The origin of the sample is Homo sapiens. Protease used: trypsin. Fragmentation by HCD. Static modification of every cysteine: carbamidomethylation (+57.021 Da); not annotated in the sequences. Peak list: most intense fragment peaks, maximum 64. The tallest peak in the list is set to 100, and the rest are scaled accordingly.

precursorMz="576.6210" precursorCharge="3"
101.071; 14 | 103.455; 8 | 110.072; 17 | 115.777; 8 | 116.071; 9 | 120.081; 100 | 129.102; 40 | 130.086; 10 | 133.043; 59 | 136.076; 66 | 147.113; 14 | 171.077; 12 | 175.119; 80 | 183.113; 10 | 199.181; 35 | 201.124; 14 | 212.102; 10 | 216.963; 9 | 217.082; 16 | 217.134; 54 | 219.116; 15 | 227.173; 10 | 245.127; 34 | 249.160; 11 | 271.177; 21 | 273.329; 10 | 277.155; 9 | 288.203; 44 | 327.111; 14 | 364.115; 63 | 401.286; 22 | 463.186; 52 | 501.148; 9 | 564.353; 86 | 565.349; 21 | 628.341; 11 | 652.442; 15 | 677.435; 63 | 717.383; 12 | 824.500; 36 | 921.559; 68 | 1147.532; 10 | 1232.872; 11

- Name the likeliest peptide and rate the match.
  SEM[Oxidation]VPSCPFIYIIR
Reliability: confident

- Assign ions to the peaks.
  imm(F) at 120.081 | y4 at 564.353 | y1 at 175.119 | y7 at 921.559 | imm(Y) at 136.076 | y5 at 677.435 | b3 at 364.115 | imm(C(cam)) at 133.043 | int PF-CO at 217.134 | b4 at 463.186 | y2 at 288.203 | y6 at 824.500 | int PF at 245.127 | y3 at 401.286 | y2-NH3 at 271.177 | b2 at 217.082 | int IY-CO at 249.160 | int IY at 277.155

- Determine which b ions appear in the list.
  b2, b3 and b4.